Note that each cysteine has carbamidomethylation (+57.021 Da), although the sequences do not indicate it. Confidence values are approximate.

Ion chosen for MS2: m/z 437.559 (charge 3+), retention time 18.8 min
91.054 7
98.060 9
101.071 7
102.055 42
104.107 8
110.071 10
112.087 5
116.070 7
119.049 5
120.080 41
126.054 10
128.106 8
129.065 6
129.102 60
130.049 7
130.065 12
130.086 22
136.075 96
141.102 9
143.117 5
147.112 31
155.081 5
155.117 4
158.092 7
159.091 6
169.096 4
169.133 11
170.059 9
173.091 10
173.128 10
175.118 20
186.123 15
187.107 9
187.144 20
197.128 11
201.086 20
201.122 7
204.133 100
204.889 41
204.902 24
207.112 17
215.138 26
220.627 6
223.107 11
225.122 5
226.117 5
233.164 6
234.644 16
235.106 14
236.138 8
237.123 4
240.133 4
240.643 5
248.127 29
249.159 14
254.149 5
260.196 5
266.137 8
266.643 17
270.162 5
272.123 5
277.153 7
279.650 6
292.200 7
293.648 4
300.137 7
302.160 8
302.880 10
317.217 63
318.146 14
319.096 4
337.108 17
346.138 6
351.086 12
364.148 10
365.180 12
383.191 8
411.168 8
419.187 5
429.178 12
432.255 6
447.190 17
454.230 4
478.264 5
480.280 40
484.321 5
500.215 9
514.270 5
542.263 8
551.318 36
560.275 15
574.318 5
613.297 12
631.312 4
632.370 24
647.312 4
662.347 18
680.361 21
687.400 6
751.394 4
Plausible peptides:
#1 M[+15.9949]K[+42.0106]EIAEAYLGK - high, 85%
#2 [+42.0106]-M[+15.9949]KEIAEAYLGK - very low, 15%
PTMs: oxidation on M1 and acetylation on K2
Elemental formula: C58H95N13O19S
Calculated monoisotopic mass: 1309.6588 Da
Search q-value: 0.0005
Protein: Heat shock cognate 71 kDa protein (Hspa8, P63017)
Protein's organism: Mus musculus
Order not fixed by the main ion series: M1-K2
Annotation (top candidate): [(102.06, "immonium E"), (129.10, "y1-H2O"), (130.09, "y1-NH3"), (136.08, "immonium Y"), (143.12, "immonium K(ac)"), (147.11, "y1"), (186.12, "y2-H2O"), (187.11, "y2-NH3"), (204.13, "y2"), (240.64, "y4²⁺"), (254.15, "b2-CH4SO"), (272.12, "b4-NH3²⁺"), (300.14, "b2-H2O"), (317.22, "y3"), (318.15, "b2"), (346.14, "int EAY-H2O"), (364.15, "int EAY"), (383.19, "b3-CH4SO"), (429.18, "b3-H2O"), (447.19, "b3"), (480.28, "y4"), (542.26, "b4-H2O"), (551.32, "y5"), (560.28, "b4"), (613.30, "b5-H2O"), (631.31, "b5"), (662.35, "y6-H2O"), (680.36, "y6"), (751.39, "y7")]

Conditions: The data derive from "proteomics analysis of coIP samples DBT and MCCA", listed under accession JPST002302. Sample organism: Mus musculus. Recorded for this sample: genotype: wild type; treatment: anti-MCCA antibody pull-down. Protease: trypsin. For these measurements the instrument was Q Exactive and fragmentation was done by HCD.